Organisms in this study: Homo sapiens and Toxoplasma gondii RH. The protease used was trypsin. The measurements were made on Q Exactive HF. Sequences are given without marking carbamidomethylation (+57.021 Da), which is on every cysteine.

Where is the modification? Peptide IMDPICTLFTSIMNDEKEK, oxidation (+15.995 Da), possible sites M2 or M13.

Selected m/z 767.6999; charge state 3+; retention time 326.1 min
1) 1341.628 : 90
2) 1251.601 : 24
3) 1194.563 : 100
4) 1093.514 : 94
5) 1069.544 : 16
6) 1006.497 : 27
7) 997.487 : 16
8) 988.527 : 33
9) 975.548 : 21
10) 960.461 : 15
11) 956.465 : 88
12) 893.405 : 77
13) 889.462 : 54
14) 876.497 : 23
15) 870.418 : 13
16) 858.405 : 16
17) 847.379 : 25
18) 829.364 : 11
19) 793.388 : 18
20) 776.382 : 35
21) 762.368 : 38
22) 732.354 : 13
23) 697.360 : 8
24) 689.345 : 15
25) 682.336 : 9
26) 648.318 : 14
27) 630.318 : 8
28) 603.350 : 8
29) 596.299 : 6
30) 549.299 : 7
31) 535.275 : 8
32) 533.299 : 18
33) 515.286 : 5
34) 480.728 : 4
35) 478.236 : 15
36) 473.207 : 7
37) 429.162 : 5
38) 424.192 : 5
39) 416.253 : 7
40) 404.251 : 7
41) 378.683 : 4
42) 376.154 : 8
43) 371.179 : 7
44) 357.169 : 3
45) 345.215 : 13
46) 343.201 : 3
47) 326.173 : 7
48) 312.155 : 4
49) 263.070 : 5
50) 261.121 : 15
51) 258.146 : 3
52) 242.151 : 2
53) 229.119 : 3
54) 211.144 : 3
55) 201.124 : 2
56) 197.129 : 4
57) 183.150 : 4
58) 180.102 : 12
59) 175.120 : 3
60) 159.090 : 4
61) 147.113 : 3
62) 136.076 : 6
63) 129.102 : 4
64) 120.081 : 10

So it is M2: IM[+15.9949]DPICTLFTSIMNDEKEK. On the basis of y9 at 1093.514, y10 at 1194.563 and y11 at 1341.628, the site that fits is M2, not M13.

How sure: confident, 99%
Peak annotations: 120.081 imm(F) | 129.102 y1-H2O | 147.113 y1 | 183.150 PI-CO internal | 197.129 b2-CH4SO | 201.124 SI internal | 211.144 PI internal | 258.146 y2-H2O | 263.070 M[+15.9949]D internal | 312.155 b3-CH4SO | 326.173 DPI internal | 376.154 b3 | 404.251 y3 | 473.207 b4 | 515.286 y4-H2O | 533.299 y4 | 630.318 y5-H2O | 648.318 y5 | 762.368 y6 | 829.364 b7-H2O | 847.379 b7 | 858.405 y14 2+ | 893.405 y7 | 960.461 b8 | 1006.497 y8 | 1093.514 y9 | 1194.563 y10 | 1341.628 y11